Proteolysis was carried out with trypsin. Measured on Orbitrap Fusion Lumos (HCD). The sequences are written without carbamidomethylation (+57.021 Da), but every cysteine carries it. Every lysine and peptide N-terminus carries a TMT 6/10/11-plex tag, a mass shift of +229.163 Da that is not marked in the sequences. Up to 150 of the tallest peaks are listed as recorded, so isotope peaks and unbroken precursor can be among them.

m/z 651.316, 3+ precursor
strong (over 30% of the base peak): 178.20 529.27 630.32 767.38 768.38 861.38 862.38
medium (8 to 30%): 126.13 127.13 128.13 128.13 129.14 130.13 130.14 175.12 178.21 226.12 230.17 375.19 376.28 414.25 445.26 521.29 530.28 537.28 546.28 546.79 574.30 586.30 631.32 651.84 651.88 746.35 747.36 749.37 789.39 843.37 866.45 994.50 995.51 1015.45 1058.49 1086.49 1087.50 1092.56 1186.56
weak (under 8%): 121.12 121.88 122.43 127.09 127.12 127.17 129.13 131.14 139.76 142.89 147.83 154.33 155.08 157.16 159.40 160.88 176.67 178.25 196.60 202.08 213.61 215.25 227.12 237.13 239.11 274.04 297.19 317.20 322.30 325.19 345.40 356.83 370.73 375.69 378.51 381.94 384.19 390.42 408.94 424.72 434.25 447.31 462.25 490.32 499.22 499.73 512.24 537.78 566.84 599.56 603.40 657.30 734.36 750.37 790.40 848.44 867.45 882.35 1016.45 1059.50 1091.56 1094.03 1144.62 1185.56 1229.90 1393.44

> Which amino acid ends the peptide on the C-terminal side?
R, arginine.

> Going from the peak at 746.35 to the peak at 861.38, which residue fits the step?
Gap of 115.03 observed, consistent with residue mass 115.03 for aspartate (D).

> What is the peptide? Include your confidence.
SGAEGDDPGAVHTPQER (0.99)

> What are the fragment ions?
ion	m/z
b_7	861.38
b_7 iso1	862.38
y_4	529.27
y_6	767.38
y_6 iso1	768.38
y_5	630.32
b_6	746.35
y_5 iso1	631.32
internal-PQ	226.12
b_6 iso1	747.36
b_3	445.26
b_4	574.30
b_7-H2O	843.37
y_4 iso1	530.28
b_10 iso1	1087.50
intact tag	230.17
b_10	1086.49
y_6-H2O 2+	375.19
b_9	1015.45
reporter	126.13
reporter	127.13
reporter	130.13
y_7	866.45
y_1	175.12
y_9	994.50
a_10	1058.49
reporter	128.13
reporter	128.13
y_6-H2O	749.37
b_11 iso1	1186.56
reporter	130.14
y_10 2+	546.28
reporter	129.14
y_10-H2O 2+	537.28
b_1	317.20
internal-PGAV	325.19
reporter	131.14
b_9 iso1	1016.45
y_10-H2O 2+ iso1	537.78
y_4-NH3	512.24
y_6-H2O iso1	750.37
y_7 iso1	867.45
y_7-H2O 2+	424.72
b_11	1185.56
internal-PG	155.08
y_6-H2O 2+ iso1	375.69
y_10	1091.56
a_10 iso1	1059.50
internal-HT	239.11
y_7-H2O	848.44
internal-PG-CO	127.09
internal-PGAVH	462.25
internal-PQ iso1	227.12
reporter	129.13
internal-VH	237.13
y_6 2+	384.19
reporter	127.12

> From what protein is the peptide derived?
HEAT repeat-containing protein 6 (Heatr6, Q6P1G0), residues 1115 to 1131.

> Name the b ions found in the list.
b1, b3, b4, b6, b7, b9, b10 and b11.